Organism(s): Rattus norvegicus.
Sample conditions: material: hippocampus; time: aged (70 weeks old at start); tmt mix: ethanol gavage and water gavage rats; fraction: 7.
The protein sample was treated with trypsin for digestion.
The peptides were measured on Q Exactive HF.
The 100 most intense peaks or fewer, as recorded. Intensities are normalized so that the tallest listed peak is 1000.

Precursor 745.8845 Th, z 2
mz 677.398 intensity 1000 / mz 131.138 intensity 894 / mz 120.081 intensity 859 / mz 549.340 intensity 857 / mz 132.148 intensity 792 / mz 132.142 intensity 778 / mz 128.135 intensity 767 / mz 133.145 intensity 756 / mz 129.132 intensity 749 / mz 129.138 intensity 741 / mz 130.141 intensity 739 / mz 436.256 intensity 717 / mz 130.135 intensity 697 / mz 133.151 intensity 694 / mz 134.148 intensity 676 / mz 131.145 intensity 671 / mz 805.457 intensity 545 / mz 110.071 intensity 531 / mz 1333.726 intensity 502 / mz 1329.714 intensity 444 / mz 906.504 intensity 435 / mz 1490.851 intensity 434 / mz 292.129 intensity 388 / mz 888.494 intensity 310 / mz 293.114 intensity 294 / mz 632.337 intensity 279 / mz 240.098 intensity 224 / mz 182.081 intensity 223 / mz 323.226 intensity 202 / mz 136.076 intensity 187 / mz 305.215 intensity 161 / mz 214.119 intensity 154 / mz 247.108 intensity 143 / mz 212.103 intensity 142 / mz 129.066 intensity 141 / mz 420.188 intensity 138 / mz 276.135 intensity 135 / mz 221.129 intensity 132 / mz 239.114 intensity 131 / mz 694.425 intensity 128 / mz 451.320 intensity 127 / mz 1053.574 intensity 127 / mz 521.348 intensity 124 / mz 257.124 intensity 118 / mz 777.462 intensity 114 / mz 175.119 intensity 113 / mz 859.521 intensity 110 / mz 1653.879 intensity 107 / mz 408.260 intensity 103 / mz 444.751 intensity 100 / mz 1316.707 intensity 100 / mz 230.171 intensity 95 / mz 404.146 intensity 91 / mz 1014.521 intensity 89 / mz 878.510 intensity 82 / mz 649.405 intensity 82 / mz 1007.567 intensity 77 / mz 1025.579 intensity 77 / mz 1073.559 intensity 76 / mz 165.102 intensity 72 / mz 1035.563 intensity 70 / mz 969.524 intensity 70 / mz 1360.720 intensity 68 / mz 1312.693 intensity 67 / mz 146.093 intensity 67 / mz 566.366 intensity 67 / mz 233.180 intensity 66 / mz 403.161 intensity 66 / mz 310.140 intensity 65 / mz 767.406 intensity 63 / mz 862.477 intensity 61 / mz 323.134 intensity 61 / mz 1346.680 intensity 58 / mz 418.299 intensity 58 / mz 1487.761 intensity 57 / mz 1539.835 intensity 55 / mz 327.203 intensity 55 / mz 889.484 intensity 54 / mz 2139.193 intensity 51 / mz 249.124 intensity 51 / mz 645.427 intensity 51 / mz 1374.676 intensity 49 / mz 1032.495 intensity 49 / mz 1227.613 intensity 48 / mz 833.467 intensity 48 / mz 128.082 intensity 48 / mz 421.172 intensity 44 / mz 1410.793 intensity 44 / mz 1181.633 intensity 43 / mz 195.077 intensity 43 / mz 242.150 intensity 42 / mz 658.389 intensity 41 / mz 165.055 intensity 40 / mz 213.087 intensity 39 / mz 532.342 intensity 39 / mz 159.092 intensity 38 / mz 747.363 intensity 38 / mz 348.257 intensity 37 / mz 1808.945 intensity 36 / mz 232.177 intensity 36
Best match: (+304.21)-MIQQTFQQY
Match probability: 0.99
Modifications: a TMTpro tag on the N-terminus
Chemical formula: C61[13C]7H104N14[15N]2O19S
Calculated mass: 1489.7560 Da
Precursor mass error: -1.0 ppm
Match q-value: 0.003
Measured neutral mass: 1489.754 Da
Explained peaks: 182.081 is y1 | 310.140 is y2 | 436.256 is b1 | 549.340 is b2 | 677.398 is b3 | 805.457 is b4 | 906.504 is b5 | 1053.574 is b6 | 1181.633 is b7 | 292.129 is y2-H2O | 293.114 is y2-NH3 | 420.188 is y3-H2O | 421.172 is y3-NH3 | 888.494 is b5-H2O | 889.484 is b5-NH3 | 1035.563 is b6-H2O | 408.260 is a1 | 521.348 is a2 | 649.405 is a3 | 777.462 is a4 | 878.510 is a5 | 1025.579 is a6 | 221.129 is TF-CO internal | 242.150 is IQ internal | 249.124 is TF internal | 257.124 is QQ internal | 276.135 is FQ internal | 120.081 is imm F | 136.076 is imm Y | 305.215 is cleaved tag | 128.135 is reporter | 129.132 is reporter | 129.138 is reporter | 130.135 is reporter | 130.141 is reporter | 131.138 is reporter | 131.145 is reporter | 132.142 is reporter | 132.148 is reporter | 133.145 is reporter | 133.151 is reporter | 134.148 is reporter